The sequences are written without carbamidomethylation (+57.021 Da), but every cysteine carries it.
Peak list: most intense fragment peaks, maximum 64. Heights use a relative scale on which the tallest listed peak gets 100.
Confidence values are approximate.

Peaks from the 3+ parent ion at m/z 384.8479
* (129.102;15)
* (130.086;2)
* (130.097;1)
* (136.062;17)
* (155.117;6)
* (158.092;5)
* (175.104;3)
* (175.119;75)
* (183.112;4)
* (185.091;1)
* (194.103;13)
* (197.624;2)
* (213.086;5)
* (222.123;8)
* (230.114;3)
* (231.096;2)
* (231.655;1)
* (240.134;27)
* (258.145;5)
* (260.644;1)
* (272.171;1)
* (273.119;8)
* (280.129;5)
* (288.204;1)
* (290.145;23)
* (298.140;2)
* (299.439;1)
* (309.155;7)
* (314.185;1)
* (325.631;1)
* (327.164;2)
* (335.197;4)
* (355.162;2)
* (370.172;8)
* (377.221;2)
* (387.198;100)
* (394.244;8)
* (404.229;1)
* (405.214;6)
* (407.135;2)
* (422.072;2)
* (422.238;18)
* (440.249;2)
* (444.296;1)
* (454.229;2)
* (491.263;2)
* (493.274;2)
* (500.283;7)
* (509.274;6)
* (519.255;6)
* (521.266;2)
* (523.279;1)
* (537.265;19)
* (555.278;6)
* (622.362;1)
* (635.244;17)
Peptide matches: {"EKS[Phospho]LDLPDR": "secure"}
Mods: phosphorylation on S3
Calculated monoisotopic mass: 1151.5224 Da
Cleavages seen: 5 of 8
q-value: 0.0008
From protein: Disks large-associated protein 2 (Dlgap2, Q8BJ42)
Residues: 1010-1018
Species: Mus musculus
Precursor neutral mass: 1151.522 Da
Peak annotations:
* (129.102;15) unassigned
* (130.086;2) unassigned
* (130.097;1) unassigned
* (136.062;17) unassigned
* (155.117;6) unassigned
* (158.092;5) y1-17
* (175.104;3) unassigned
* (175.119;75) y1
* (183.112;4) unassigned
* (185.091;1) internal PD-28
* (194.103;13) y3(2+)
* (197.624;2) unassigned
* (213.086;5) internal PD
* (222.123;8) unassigned
* (230.114;3) unassigned
* (231.096;2) unassigned
* (231.655;1) unassigned
* (240.134;27) b2-18
* (258.145;5) b2
* (260.644;1) unassigned
* (272.171;1) unassigned
* (273.119;8) y2-17
* (280.129;5) unassigned
* (288.204;1) unassigned
* (290.145;23) y2
* (298.140;2) unassigned
* (299.439;1) unassigned
* (309.155;7) unassigned
* (314.185;1) unassigned
* (325.631;1) unassigned
* (327.164;2) b3-98
* (335.197;4) unassigned
* (355.162;2) unassigned
* (370.172;8) y3-17
* (377.221;2) unassigned
* (387.198;100) y3
* (394.244;8) unassigned
* (404.229;1) unassigned
* (405.214;6) unassigned
* (407.135;2) b3-18
* (422.072;2) unassigned
* (422.238;18) unassigned
* (440.249;2) b4-98
* (444.296;1) unassigned
* (454.229;2) unassigned
* (491.263;2) unassigned
* (493.274;2) unassigned
* (500.283;7) y4
* (509.274;6) unassigned
* (519.255;6) unassigned
* (521.266;2) unassigned
* (523.279;1) unassigned
* (537.265;19) unassigned
* (555.278;6) b5-98
* (622.362;1) unassigned
* (635.244;17) b5-18

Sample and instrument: Sample species: Mus musculus. Sample details: extract: phosphopeptides (titanium dioxide enrichment). The digesting enzyme was trypsin. Measured on Q Exactive.